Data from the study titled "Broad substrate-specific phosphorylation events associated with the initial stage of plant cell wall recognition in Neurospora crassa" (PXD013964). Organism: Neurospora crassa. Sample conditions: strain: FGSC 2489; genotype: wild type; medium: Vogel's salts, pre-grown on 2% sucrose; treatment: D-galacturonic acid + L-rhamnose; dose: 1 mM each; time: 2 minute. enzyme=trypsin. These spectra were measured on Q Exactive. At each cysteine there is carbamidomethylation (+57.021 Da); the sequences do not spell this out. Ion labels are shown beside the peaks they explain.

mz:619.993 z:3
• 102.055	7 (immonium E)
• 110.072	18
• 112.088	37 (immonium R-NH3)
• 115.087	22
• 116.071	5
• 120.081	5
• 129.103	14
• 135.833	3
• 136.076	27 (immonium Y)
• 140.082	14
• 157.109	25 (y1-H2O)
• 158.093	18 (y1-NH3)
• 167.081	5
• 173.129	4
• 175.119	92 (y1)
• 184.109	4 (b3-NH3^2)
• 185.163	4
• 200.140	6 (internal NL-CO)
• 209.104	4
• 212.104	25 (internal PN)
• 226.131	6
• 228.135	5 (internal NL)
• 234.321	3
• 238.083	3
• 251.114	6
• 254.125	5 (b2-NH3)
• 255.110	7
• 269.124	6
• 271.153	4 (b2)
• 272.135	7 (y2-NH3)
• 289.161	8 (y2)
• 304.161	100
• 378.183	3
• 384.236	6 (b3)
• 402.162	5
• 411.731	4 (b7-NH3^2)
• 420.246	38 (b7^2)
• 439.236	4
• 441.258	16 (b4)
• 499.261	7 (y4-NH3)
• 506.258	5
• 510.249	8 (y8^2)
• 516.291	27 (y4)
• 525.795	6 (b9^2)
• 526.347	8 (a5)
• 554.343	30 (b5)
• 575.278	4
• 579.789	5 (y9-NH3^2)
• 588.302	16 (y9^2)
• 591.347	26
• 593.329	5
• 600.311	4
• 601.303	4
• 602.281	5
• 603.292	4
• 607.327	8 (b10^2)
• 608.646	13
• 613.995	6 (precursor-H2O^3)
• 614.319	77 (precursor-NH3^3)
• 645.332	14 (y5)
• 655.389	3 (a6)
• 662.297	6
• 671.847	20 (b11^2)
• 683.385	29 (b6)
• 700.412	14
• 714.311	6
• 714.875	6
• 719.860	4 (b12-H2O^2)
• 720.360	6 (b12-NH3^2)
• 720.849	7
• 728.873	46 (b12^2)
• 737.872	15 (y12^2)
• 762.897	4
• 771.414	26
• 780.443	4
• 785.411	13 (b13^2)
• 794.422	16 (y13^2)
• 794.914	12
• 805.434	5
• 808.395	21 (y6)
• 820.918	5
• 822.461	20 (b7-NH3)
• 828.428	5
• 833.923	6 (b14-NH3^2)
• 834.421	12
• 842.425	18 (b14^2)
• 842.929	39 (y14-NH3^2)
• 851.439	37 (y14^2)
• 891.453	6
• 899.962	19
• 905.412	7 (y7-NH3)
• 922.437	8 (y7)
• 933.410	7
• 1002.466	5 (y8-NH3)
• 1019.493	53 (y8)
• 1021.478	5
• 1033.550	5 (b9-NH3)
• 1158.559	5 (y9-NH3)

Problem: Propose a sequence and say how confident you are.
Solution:
1. RNLGLERPNYENLNR, very strong

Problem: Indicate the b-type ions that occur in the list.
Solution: b2, b3, b4, b5, b6, b7, b9, b10, b11, b12, b13 and b14.

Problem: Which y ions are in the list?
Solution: y1, y2, y4, y5, y6, y7, y8, y9, y12, y13 and y14.

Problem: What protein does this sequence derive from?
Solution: Tubulin alpha-B chain (tba-2, P38669), residues 215 to 229.